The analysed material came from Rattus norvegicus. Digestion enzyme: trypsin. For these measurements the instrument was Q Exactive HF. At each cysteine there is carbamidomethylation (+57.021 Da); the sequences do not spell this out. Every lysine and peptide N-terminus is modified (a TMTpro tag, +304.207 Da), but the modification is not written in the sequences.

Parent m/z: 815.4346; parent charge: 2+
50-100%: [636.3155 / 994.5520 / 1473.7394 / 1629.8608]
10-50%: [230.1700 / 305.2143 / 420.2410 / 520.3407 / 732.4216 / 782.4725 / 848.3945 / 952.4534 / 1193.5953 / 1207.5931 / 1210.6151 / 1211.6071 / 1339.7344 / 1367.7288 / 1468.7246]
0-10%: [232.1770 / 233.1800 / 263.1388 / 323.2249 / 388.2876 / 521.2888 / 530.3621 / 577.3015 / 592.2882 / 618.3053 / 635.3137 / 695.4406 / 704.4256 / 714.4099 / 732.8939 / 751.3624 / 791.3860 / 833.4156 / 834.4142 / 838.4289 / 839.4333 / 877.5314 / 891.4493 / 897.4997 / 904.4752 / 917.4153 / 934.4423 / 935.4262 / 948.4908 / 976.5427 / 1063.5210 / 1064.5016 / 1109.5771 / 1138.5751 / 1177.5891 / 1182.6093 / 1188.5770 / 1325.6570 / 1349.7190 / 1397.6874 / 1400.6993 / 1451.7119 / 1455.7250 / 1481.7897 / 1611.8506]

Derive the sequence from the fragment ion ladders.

A precursor at m/z 815.4346 with charge 2+ means a neutral mass of 1628.855 Da.

y ions in order from the C-terminus, measured from water plus a proton (19.018):
y2 263.1388: +244.1210 = a mass that would fit F + P, or L/I + M
y3 695.4406: +432.3018 = K(+304.21)
y4 782.4725: +87.0319 = S
y5 897.4997: +115.0272 = D
y6 994.5520: +97.0523 = P
y7 1109.5771: +115.0251 = D
Step from the final y ion to the whole peptide (MH+): 520.28 = a mass that would fit D + T, or E + S, after taking off the terminal +304.21

b ions, from the N-terminus, starting at a proton (1.007):
b1 420.2410: +419.2337 = D with the terminal +304.21
b2 521.2888: +101.0478 = T
b3 636.3155: +115.0267 = D
b5 848.3945: +212.0790 = a mass that would fit D + P
b6 935.4262: +87.0317 = S
b7 1367.7288: +432.3026 = K(+304.21)
MH+ - H2O - last b ion: 244.12 = a mass that would fit F + P, or L/I + M

The steps fix DTDPDSK<244.1210>, where a mass stands for residues that they leave open.

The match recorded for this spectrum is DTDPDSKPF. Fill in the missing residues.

244.1210: PF, 244.121 by calculation
Its calculated mass is 1628.854 Da, and the precursor gives 1628.855.

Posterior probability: 0.99
Fragment matches: 263.1388 [y2+], 305.2143 [whole tag], 420.2410 [b1+], 521.2888 [b2+], 618.3053 [b3-H2O+], 636.3155 [b3+], 695.4406 [y3+], 732.4216 [internal PDSK], 732.8939 [b8++], 782.4725 [y4+], 848.3945 [b5+], 897.4997 [y5+], 917.4153 [b6-H2O+], 935.4262 [b6+], 976.5427 [y6-H2O+], 994.5520 [y6+], 1109.5771 [y7+], 1193.5953 [y8-NH3+], 1339.7344 [a7+], 1349.7190 [b7-H2O+], 1367.7288 [b7+], 1629.8608 [precursor+]